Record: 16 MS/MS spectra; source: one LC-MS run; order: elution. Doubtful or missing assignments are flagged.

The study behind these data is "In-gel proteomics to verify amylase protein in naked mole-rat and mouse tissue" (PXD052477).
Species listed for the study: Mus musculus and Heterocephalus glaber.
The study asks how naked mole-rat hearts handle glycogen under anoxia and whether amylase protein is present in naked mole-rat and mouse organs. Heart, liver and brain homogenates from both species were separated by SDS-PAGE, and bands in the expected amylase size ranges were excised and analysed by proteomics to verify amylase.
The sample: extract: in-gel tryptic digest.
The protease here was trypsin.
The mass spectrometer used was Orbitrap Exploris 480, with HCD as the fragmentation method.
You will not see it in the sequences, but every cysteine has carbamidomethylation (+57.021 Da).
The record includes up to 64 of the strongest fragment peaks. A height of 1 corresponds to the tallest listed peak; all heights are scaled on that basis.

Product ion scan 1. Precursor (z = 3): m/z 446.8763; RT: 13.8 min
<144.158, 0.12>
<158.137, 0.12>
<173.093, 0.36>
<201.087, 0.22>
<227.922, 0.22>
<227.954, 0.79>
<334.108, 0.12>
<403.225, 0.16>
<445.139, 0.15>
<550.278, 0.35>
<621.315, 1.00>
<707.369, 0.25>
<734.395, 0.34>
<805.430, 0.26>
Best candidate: AEM[Oxidation]DAAIASCKR - 90%
Precursor error: +0.2 ppm
Explained peaks: y4 550.278; y5 621.315; y6 734.395; y7 805.430; y7^2+ 403.225; b2 201.087; b4-H2O 445.139; a2 173.093; internal M[Oxidation]DA 334.108

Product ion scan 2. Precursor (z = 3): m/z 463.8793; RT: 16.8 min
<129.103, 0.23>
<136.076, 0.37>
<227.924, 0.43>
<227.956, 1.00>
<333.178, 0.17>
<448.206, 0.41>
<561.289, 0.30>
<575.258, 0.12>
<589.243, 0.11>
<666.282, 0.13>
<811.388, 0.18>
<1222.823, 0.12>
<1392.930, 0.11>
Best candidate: SKSEM[Oxidation]SYIDGEK - 90%
Precursor error: +2.2 ppm
Explained peaks: y3 333.178; y4 448.206; y5 561.289; y7 811.388; b6 666.282; y1-H2O 129.103; imm Y 136.076

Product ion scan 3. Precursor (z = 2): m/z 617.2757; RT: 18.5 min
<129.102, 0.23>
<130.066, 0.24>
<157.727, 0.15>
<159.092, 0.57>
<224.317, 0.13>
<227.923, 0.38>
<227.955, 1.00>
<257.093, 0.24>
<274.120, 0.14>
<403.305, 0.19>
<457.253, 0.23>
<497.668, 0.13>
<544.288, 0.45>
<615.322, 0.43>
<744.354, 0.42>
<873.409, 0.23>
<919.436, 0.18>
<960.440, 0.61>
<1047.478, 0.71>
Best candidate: WSSEEASGGPAR - 90%
Precursor error: -4.3 ppm
Explained peaks: y5 457.253; y6 544.288; y7 615.322; y9 873.409; y10 960.440; y11 1047.478; b2 274.120; imm W 159.092

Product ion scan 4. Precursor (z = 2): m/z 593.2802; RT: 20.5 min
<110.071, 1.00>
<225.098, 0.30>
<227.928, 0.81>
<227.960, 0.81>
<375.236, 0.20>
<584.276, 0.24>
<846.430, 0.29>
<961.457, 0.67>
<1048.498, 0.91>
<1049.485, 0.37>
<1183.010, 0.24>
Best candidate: HSDENLDLSR - 90%
Precursor error: +3.1 ppm
Explained peaks: y3 375.236; y7 846.430; y8 961.457; y9 1048.498; b2 225.098; precursor-H2O^2+ 584.276; imm H 110.071

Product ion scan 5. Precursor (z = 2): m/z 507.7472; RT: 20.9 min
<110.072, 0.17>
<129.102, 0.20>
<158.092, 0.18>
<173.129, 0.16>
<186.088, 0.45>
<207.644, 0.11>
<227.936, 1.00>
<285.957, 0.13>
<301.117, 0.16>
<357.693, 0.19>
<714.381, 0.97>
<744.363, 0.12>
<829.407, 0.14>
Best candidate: NADPAELER - 90%
Precursor error: +2.0 ppm
Explained peaks: y6 714.381; y6^2+ 357.693; y7 829.407; b2 186.088; b3 301.117; a2 158.092

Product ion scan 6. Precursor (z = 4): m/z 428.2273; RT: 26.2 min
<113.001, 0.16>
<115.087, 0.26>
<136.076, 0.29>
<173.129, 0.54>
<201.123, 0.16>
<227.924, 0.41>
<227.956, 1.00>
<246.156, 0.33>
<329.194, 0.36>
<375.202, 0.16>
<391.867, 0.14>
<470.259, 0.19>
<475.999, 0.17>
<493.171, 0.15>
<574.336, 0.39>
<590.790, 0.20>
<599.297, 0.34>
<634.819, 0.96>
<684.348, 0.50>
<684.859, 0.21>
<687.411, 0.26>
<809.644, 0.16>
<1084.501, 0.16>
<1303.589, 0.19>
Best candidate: AATVVAEEDHLKAEAR - 99%
Precursor error: +3.3 ppm
Explained peaks: y2 246.156; y3 375.202; y5 574.336; y6 687.411; y8^2+ 470.259; y10^2+ 599.297; y11^2+ 634.819; y12^2+ 684.348; y10-NH3^2+ 590.790; a2 115.087; internal TV-CO 173.129; internal TV 201.123

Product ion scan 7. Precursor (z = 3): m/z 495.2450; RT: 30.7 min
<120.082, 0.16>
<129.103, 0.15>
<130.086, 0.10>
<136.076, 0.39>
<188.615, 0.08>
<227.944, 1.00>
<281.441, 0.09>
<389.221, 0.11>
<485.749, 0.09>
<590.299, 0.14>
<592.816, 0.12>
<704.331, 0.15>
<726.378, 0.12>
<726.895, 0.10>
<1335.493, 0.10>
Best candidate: FLQEVYNSNNQK - 90%
Precursor error: +1.9 ppm
Explained peaks: y5 590.299; y6 704.331; b3 389.221; y1-H2O 129.103; y1-NH3 130.086; imm F 120.082; imm Y 136.076

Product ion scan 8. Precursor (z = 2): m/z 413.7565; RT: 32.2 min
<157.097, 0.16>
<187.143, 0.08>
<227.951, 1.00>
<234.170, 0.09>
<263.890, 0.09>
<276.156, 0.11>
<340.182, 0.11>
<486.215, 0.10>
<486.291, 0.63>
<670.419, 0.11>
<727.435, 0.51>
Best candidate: VGALPLEK - 99%
Precursor error: +3.0 ppm
Explained peaks: y2 276.156; y4 486.291; y6 670.419; y7 727.435; b2 157.097

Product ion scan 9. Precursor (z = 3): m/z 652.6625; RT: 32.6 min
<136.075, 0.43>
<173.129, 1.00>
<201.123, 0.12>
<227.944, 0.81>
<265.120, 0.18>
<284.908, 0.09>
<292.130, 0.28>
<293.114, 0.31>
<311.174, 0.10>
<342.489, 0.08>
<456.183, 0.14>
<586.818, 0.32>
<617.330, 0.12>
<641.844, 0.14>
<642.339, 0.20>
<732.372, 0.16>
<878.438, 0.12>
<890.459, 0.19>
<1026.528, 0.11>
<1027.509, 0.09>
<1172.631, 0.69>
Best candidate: SIYEYQPGKSSVLNNEK - 90%
Precursor error: +1.0 ppm
Explained peaks: y5 617.330; y8 890.459; y11 1172.631; y11^2+ 586.818; y13^2+ 732.372; y15^2+ 878.438; b2 201.123; y12-H2O^2+ 641.844; y12-NH3^2+ 642.339; a2 173.129; internal YE-CO 265.120; internal YQ 292.130; internal YE 293.114; imm Y 136.075

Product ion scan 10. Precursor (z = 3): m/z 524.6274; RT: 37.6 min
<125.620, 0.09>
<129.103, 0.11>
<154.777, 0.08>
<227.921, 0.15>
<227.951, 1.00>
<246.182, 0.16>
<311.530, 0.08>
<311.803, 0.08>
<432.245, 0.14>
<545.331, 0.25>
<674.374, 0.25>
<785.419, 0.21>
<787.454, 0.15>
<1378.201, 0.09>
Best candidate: SKLQEAQLELADVK - 90%
Precursor error: +2.4 ppm
Explained peaks: y2 246.182; y4 432.245; y5 545.331; y6 674.374; y7 787.454; b7 785.419; y1-H2O 129.103

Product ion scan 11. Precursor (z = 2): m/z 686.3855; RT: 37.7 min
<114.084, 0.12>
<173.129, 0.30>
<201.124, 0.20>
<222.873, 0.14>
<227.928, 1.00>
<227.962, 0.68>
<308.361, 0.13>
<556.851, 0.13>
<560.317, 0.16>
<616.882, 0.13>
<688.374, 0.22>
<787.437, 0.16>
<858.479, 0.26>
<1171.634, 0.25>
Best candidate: TVAELAVQGNLTR - 90%
Precursor error: +3.4 ppm
Explained peaks: y5 560.317; y6 688.374; y7 787.437; y8 858.479; y11 1171.634; b2 201.124; a2 173.129

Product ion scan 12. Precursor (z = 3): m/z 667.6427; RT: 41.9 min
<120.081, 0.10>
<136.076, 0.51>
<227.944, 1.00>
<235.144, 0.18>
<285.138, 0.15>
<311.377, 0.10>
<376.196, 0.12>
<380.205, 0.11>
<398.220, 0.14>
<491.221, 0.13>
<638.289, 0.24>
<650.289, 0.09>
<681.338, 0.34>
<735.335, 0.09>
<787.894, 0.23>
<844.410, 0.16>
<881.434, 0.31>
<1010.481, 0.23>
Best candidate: HFIPADYM[Oxidation]ESTEEFIR - 90%
Precursor error: +3.8 ppm
Explained peaks: y7 881.434; y8 1010.481; b2 285.138; b3 398.220; b6 681.338; b7 844.410; b3-H2O 380.205; imm F 120.081; imm Y 136.076

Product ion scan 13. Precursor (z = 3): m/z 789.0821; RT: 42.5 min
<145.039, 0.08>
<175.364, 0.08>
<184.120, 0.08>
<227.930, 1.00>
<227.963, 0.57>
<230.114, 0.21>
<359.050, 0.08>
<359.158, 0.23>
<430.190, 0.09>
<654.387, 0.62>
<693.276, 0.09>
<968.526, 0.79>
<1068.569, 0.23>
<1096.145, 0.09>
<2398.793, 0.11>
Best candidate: TQEAPVTSEDPVISLCRPPLR - 60%
Explained peaks: y11^2+ 654.387; y17^2+ 968.526; y19^2+ 1068.569; b2 230.114; b3 359.158; b4 430.190

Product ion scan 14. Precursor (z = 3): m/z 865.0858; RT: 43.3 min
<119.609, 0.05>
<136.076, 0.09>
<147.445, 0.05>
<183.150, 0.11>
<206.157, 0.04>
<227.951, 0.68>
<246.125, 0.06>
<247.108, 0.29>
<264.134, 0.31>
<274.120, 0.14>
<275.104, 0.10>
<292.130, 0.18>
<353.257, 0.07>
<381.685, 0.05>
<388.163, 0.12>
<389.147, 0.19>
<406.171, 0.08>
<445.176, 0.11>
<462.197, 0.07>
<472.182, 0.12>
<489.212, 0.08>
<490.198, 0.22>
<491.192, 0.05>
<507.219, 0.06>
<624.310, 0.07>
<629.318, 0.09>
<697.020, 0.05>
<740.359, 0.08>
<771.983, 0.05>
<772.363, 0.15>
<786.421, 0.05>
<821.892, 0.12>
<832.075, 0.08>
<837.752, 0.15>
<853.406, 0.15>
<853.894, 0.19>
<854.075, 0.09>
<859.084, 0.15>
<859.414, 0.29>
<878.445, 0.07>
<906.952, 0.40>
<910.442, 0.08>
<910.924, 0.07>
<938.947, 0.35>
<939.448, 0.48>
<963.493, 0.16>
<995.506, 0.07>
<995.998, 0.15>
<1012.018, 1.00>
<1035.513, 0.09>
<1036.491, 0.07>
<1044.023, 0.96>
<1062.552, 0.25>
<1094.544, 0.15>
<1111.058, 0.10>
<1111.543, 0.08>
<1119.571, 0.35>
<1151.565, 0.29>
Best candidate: QYNTPIGLYSAESLREM[Oxidation]AQSYR - 90%
Precursor error: +3.0 ppm
Explained peaks: y5 624.310; y13^2+ 772.363; y14^2+ 853.894; y15^2+ 910.442; y16^2+ 938.947; y18^2+ 1044.023; y19^2+ 1094.544; y20^2+ 1151.565; b2 292.130; b3 406.171; b4 507.219; y14-CH4SO^2+ 821.892; y16-CH4SO^2+ 906.952; y18-CH4SO^2+ 1012.018; y18-NH3^2+ 1035.513; y20-CH4SO^2+ 1119.571; b2-H2O 274.120; b2-NH3 275.104; b3-H2O 388.163; b3-NH3 389.147; b4-H2O 489.212; b4-NH3 490.198; a2 264.134; precursor-H2O^3+ 859.084; precursor-NH3^3+ 859.414; imm Y 136.076; y16^2+ 13C 939.448

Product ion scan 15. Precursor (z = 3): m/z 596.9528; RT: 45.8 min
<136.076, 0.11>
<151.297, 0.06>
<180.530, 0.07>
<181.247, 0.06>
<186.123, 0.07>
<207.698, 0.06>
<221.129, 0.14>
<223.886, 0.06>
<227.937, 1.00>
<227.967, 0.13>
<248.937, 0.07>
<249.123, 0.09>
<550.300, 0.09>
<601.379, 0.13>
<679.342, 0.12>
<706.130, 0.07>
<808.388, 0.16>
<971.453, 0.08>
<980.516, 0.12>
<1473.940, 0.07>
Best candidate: TFVQENVYEEFVER - 90%
Precursor error: -0.0 ppm
Explained peaks: y4 550.300; y5 679.342; y6 808.388; y7 971.453; b2 249.123; a2 221.129; imm Y 136.076

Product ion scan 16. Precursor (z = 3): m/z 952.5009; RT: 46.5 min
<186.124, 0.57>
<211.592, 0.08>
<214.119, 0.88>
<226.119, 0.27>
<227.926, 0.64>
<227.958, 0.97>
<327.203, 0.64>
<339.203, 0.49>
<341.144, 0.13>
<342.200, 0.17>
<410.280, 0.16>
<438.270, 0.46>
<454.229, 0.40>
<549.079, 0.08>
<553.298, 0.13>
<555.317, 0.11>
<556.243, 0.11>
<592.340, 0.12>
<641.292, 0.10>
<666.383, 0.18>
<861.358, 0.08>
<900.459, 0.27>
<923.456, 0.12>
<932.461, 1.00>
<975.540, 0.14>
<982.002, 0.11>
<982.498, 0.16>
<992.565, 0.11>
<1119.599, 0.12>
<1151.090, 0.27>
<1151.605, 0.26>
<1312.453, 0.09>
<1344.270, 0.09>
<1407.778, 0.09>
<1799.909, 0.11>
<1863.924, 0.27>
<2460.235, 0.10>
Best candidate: NVLLDPQLVPGGGASEM[Oxidation]SVAQALTEKSK - 90%
Precursor error: +2.2 ppm
Explained peaks: y5 592.340; y9 975.540; y19 1863.924; y19^2+ 932.461; y20^2+ 982.002; y23^2+ 1151.090; b2 214.119; b3 327.203; b5 555.317; b9 992.565; y19-CH4SO 1799.909; y19-CH4SO^2+ 900.459; y19-H2O^2+ 923.456; a2 186.124; internal PQ 226.119; internal PQL 339.203; internal DPQ 341.144; internal LLD 342.200; internal PQLV 438.270; internal LDPQ 454.229; y20^2+ 13C 982.498